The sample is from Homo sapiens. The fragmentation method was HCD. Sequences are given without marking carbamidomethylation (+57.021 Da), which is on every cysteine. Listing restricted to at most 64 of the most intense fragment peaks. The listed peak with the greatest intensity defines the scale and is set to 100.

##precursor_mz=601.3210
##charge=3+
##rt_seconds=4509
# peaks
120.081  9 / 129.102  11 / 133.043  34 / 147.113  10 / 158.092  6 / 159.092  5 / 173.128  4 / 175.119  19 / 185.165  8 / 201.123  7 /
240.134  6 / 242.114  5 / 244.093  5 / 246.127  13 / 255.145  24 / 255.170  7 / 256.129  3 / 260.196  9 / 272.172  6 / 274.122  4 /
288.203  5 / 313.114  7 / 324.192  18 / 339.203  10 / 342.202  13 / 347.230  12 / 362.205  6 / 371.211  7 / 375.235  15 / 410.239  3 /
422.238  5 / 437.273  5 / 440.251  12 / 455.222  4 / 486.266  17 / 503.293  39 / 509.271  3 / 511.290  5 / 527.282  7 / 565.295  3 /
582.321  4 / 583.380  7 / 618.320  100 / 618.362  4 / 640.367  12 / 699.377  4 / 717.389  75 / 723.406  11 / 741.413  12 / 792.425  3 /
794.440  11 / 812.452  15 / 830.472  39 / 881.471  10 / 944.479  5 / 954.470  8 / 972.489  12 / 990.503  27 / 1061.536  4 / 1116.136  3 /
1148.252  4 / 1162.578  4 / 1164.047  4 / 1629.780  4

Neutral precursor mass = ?
That works out to 1800.941 Da: (m/z − 1.00728) × 3.

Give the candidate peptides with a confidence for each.
[-17.0265]-QKVTSLTACLVDQSLR [almost certain]

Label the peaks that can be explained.
133.043,immonium C(cam)
158.092,y1-NH3
173.128,internal-VT-CO
175.119,y1
201.123,internal-VT
240.134,b2
244.093,internal-DQ
246.127,internal-CL-CO
274.122,internal-CL
288.203,y2
339.203,b3
362.205,b7-H2O++
371.211,b7++
375.235,y3
422.238,b4-H2O
440.251,b4
486.266,y4-NH3
503.293,y4
509.271,b5-H2O
527.282,b5
618.320,y5
640.367,b6
699.377,y6-H2O
717.389,y6
723.406,b7-H2O
741.413,b7
794.440,b8-H2O
812.452,b8
830.472,y7
954.470,b9-H2O
972.489,b9
990.503,y8
1061.536,y9
1162.578,y10

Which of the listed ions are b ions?
b2, b3, b4, b5, b6, b7, b8 and b9.